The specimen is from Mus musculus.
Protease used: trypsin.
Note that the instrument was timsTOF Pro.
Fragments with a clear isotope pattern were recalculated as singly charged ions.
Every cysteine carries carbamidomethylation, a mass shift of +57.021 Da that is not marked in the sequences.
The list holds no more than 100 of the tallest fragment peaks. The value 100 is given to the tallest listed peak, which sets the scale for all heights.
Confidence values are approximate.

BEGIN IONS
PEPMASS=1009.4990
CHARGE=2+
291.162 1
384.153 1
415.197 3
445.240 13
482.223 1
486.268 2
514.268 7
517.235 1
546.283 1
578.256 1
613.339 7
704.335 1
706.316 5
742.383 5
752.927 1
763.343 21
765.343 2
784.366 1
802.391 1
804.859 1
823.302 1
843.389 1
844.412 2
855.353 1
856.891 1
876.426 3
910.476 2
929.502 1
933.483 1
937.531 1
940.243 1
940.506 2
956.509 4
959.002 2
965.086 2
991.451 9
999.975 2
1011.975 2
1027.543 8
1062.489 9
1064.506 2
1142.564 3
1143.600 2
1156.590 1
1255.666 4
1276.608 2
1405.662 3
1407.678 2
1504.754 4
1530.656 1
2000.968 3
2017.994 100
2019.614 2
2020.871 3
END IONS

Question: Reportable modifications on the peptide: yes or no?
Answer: Yes; hydroxyisobutyrylation on K7.

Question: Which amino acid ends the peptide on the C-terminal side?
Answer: Lysine, K.

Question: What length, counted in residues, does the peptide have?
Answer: Peptide length = 18 residues.

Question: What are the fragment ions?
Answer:
y3 291.16
y5 445.24
y6 546.28
y7 706.32
y8 763.34
y9 876.43
y10 991.45
y11 1062.49
y12 1276.61
y13 1405.66
y14 1504.75
y15^2+ 802.39
b3 415.20
b4 514.27
b5 613.34
b6 742.38
b7 956.51
b8 1027.54
b9 1142.56
b10 1255.67
a4 486.27
parent 2017.99

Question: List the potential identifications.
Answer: IWDVVEK(hib)ADIGCTPGSGK [high]

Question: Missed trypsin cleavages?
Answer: Zero.

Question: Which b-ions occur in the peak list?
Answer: b3, b4, b5, b6, b7, b8, b9 and b10.

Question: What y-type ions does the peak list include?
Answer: y3, y5, y6, y7, y8, y9, y10, y11, y12, y13, y14 and y15.

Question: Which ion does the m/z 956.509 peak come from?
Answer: What appears at m/z 956.509 is b7, namely the first 7 residues (IWDVVEK), charge 1+.